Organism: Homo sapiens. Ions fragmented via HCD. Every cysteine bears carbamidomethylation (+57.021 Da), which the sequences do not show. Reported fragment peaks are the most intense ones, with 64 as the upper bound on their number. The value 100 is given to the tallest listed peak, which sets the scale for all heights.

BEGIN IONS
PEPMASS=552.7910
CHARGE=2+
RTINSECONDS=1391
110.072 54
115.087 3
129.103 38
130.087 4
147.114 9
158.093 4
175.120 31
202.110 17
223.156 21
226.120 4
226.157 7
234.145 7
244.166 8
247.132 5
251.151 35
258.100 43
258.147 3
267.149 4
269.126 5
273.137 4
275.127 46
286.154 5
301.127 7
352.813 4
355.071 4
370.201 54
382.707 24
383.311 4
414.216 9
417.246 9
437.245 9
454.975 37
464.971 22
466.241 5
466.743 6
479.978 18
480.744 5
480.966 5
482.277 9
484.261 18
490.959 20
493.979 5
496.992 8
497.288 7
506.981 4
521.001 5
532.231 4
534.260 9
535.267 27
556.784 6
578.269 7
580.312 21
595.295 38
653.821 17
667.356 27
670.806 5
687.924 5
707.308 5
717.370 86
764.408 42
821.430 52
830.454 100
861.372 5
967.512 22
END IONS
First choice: HHLHYIER (confident)
Elemental formula: C50H73N17O12 | Theoretical neutral mass: 1103.5625 Da | Bond coverage: 6 of 7 | Organism: Homo sapiens | Residues whose order the peaks leave open: I6-E7
Fragment matches: 830.454 is y_6, 717.370 is y_5, 110.072 is H immonium, 370.201 is b_3-H2O, 275.127 is b_2, 251.151 is internal HL, 175.120 is y_1, 967.512 is y_7, 580.312 is y_4, 223.156 is internal HL-CO, 484.261 is y_7(2+), 417.246 is y_3, 414.216 is internal LHY, 247.132 is a_2, 286.154 is y_2-H2O, 158.093 is y_1-NH3